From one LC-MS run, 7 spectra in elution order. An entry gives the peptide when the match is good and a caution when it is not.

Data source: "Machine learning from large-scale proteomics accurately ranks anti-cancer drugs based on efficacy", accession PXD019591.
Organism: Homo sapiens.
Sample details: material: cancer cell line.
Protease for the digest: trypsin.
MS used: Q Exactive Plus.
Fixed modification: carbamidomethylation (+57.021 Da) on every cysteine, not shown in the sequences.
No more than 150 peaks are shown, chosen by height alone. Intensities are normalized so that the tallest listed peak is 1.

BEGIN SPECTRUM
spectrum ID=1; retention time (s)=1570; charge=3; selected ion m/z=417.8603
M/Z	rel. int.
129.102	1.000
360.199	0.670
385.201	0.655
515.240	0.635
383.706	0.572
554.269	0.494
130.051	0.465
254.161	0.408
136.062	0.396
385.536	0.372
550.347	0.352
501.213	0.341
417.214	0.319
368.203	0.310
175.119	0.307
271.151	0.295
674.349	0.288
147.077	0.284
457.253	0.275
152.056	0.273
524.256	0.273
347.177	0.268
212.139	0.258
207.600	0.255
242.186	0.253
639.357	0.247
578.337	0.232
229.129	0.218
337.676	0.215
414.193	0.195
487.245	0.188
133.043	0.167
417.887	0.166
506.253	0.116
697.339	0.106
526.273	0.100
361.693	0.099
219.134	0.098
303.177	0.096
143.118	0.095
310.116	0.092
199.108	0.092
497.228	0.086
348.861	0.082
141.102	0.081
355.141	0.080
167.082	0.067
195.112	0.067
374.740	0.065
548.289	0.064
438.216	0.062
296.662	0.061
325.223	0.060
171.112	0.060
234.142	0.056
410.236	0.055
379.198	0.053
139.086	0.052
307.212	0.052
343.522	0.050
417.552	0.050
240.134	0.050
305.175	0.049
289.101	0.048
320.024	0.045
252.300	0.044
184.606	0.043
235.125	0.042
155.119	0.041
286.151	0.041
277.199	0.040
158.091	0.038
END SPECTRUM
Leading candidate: RPCTIS[Phospho]PGQR
Match confidence: 99%
Fragment matches:
y3+ 360.199
prec-H3PO4+++ 385.201
b4+ 515.240
b2+ 254.161
prec-H3PO4+++ isotope 385.536
y1+ 175.119
y4+ 457.253
b3++ 207.600
y6-H3PO4+ 639.357
y4++ 229.129
b3+ 414.193
a4+ 487.245
Imm-C(cam) 133.043
b6-H3PO4+ 697.339
y5-H3PO4+ 526.273
y2+ 303.177
b4-H2O+ 497.228
y2-NH3+ 286.151
y1-NH3+ 158.091

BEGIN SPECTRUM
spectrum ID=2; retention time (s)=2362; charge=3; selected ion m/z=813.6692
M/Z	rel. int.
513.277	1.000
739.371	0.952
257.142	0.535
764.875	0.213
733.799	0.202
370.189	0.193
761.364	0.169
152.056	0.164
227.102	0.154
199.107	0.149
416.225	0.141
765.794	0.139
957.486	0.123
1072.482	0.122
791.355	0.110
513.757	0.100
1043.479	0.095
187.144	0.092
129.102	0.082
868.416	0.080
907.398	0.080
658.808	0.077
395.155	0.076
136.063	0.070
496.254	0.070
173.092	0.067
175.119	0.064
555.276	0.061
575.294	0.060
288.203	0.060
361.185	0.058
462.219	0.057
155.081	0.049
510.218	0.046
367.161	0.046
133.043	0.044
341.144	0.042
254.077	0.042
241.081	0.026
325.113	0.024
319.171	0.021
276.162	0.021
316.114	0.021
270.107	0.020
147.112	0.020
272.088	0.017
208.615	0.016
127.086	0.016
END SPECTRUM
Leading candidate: EEGPPPPSPDGASS[Phospho]DAEPEPPSGR
Match confidence: 45%
Not ruled out: EEGPPPPSPDGAS[Phospho]SDAEPEPPSGR 35%; EEGPPPPS[Phospho]PDGASSDAEPEPPSGR 10%
Same sequence; the site is what is uncertain.
Fragment matches for the leading candidate:
y5+ 513.277
y7+ 739.371
y5++ 257.142
y7++ 370.189
int. EP 227.102
int. EP-CO 199.107
y4+ 416.225
b8+ 791.355
y8+ 868.416
b4-H2O+ 395.155
y5-NH3+ 496.254
y1+ 175.119
y7-H2O++ 361.185
int. GP 155.081
b5+ 510.218
int. PDGA 341.144
b2-H2O+ 241.081
y3+ 319.171
b3+ 316.114
int. PDG 270.107
y4++ 208.615
int. GP-CO 127.086

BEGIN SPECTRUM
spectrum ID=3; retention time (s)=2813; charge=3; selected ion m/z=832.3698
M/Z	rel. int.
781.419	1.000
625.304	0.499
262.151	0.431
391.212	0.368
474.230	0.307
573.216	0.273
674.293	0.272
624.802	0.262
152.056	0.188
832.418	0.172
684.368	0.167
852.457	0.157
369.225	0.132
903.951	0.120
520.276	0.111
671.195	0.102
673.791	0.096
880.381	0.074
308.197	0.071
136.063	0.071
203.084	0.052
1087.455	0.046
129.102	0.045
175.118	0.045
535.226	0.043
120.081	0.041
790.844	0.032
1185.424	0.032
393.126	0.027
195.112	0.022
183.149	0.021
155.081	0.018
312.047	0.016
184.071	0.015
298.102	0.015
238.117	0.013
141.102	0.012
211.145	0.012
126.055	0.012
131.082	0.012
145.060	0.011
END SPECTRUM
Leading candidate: S[Phospho]RS[Phospho]PTPPSSAGLGSNSAPPIPDSR
Match confidence: 75%
Not ruled out: SRS[Phospho]PT[Phospho]PPSSAGLGSNSAPPIPDSR 5%
Same sequence; the site is what is uncertain.
Fragment matches for the leading candidate:
y7+ 781.419
y2+ 262.151
y7++ 391.212
y4+ 474.230
y6+ 684.368
y8+ 852.457
y19++ 903.951
int. PPIPD 520.276
b5-H2O+ 671.195
int. PPI 308.197
b11-H3PO4+ 1087.455
y1+ 175.118
b11+ 1185.424
b3-H3PO4+ 393.126
int. PP 195.112
int. PI-CO 183.149
int. PI 211.145
int. GS 145.060

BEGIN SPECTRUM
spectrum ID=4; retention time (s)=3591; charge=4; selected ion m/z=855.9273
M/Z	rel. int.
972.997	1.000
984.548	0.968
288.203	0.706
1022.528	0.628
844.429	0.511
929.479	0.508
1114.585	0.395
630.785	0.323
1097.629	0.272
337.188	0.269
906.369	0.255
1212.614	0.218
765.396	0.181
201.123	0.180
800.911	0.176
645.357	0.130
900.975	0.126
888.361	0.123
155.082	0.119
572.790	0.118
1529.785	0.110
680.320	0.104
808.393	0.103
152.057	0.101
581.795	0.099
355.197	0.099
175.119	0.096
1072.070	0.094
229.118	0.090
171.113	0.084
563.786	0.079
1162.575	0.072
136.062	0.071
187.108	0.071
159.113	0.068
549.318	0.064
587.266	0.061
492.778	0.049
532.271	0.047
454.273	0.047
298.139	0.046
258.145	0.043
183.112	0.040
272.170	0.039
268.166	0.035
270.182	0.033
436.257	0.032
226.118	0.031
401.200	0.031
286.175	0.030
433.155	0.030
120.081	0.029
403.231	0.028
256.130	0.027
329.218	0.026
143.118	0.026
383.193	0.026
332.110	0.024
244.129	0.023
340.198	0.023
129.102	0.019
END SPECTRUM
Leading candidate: EVS[Phospho]SRPSTPGLSVVSGISATSEDIPNKIEDLR
Match confidence: 35%
Not ruled out: EVSSRPST[Phospho]PGLSVVSGISATSEDIPNKIEDLR 25%; EVSS[Phospho]RPSTPGLSVVSGISATSEDIPNKIEDLR 20%; EVSSRPS[Phospho]TPGLSVVSGISATSEDIPNKIEDLR 15%
Same sequence; the site is what is uncertain.
Fragment matches for the leading candidate:
y18++ 972.997
y8+ 984.548
y2+ 288.203
y19++ 1022.528
y15++ 844.429
y17++ 929.479
b12-H2O++ 630.785
y9+ 1097.629
b8-H2O+ 906.369
y13++ 765.396
a2+ 201.123
y14++ 800.911
y5+ 645.357
y16++ 900.975
int. PG 155.082
y13+ 1529.785
b13-H2O++ 680.320
int. PGLS 355.197
y1+ 175.119
y20++ 1072.070
b2+ 229.118
int. GL 171.113
int. SV 187.108
int. SV-CO 159.113
y9++ 549.318
b11-H2O++ 587.266
y8++ 492.778
y4+ 532.271
b3-H3PO4+ 298.139
int. GLS 258.145
int. PGL 268.166
int. VSG-H2O 226.118
int. SVV 286.175
int. TSED 433.155
y3+ 403.231
int. TPG 256.130
int. GL-CO 143.118
int. PSTP 383.193
int. SED 332.110
int. VSG 244.129
int. PNK 340.198

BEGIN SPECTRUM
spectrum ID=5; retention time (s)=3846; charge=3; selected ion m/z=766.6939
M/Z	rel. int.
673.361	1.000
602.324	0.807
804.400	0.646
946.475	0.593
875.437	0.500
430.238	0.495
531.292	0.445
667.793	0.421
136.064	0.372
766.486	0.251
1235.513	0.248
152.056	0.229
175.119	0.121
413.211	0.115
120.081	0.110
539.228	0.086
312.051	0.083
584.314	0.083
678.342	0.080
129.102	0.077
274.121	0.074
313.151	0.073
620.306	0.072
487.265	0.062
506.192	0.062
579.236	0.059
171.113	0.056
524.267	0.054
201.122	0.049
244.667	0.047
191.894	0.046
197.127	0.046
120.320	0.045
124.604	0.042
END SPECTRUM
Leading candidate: TDTS[Phospho]PVLETAGTVAAMAATPSAR
Match confidence: 65%
Not ruled out: TDT[Phospho]SPVLETAGTVAAMAATPSAR 10%; T[Phospho]DTSPVLETAGTVAAMAATPSAR 5%; TDTSPVLET[Phospho]AGTVAAMAATPSAR 5%
Same sequence; the site is what is uncertain.
Fragment matches for the leading candidate:
y7+ 673.361
y6+ 602.324
y8+ 804.400
y10+ 946.475
y9+ 875.437
y4+ 430.238
y5+ 531.292
b12-H2O+ 1235.513
y1+ 175.119
y4-NH3+ 413.211
y6-H2O+ 584.314
int. AAM 274.121
int. VA 171.113
int. TV 201.122
int. PV 197.127

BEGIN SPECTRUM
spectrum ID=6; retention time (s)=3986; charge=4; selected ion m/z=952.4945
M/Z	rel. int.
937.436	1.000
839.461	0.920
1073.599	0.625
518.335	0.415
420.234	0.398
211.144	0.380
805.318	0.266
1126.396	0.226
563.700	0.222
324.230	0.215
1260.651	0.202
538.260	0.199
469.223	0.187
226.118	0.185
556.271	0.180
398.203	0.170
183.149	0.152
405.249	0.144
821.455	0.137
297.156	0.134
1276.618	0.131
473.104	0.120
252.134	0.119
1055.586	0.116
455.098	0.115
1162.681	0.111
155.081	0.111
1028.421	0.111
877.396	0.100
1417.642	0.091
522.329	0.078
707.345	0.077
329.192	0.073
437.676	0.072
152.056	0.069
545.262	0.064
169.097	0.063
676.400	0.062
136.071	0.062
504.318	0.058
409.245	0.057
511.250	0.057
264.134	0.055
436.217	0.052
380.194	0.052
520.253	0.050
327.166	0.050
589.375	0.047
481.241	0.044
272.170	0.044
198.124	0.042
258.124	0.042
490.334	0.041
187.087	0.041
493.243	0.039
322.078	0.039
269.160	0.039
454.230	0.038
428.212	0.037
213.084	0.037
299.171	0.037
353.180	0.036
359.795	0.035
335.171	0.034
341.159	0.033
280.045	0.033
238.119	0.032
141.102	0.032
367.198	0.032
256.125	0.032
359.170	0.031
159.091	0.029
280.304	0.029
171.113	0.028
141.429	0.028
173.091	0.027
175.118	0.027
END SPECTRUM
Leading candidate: ASPATQPPPLLPPSATGPDATVGGPAPTPLLPPSATAS[Phospho]VK
Match confidence: 40%
Not ruled out: ASPATQPPPLLPPSATGPDATVGGPAPTPLLPPSAT[Phospho]ASVK 10%; ASPATQPPPLLPPSATGPDATVGGPAPTPLLPPS[Phospho]ATASVK 5%
Same sequence; the site is what is uncertain.
Fragment matches for the leading candidate:
y9+ 937.436
y9-H3PO4+ 839.461
b11+ 1073.599
int. PPPLL 518.335
y9-H3PO4++ 420.234
int. PL 211.144
int. PLL 324.230
y12+ 1260.651
b6-H2O+ 538.260
y9++ 469.223
int. QP 226.118
b6+ 556.271
int. PATQ 398.203
int. PL-CO 183.149
int. PPPL 405.249
b11-H2O+ 1055.586
y12-H3PO4+ 1162.681
int. GP 155.081
int. PTPLL 522.329
int. PA 169.097
int. PTPL 409.245
int. PPSATG 511.250
b4+ 327.166
int. QP-CO 198.124
int. PPSAT 454.230
b5+ 428.212
int. PD 213.084
a4+ 299.171
int. PPSA 353.180
b3-H2O+ 238.119
int. PA-CO 141.102
int. PAPT 367.198
b3+ 256.125
int. AT 173.091

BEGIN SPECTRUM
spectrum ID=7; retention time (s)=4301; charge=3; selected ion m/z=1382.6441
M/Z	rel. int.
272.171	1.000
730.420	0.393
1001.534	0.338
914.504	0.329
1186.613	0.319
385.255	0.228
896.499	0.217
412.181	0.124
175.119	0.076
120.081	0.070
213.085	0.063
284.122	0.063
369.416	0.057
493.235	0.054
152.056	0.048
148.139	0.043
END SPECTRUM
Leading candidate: SSFNPDAQVFVPIGSQDSSLSNSPS[Phospho]PSFGQSPSPTFIPR
Match confidence: 15%
Not ruled out: SSFNPDAQVFVPIGSQDSSLSNS[Phospho]PSPSFGQSPSPTFIPR 15%; SS[Phospho]FNPDAQVFVPIGSQDSSLSNSPSPSFGQSPSPTFIPR 5%; SSFNPDAQVFVPIGSQDSSLSNSPSPS[Phospho]FGQSPSPTFIPR 5%
Same sequence; the site is what is uncertain.
Fragment matches for the leading candidate:
y2+ 272.171
y6+ 730.420
y9+ 1001.534
y8+ 914.504
y11+ 1186.613
y3+ 385.255
y8-H2O+ 896.499
int. PDAQ 412.181
y1+ 175.119
Imm-F 120.081
int. PD 213.085
int. PDA 284.122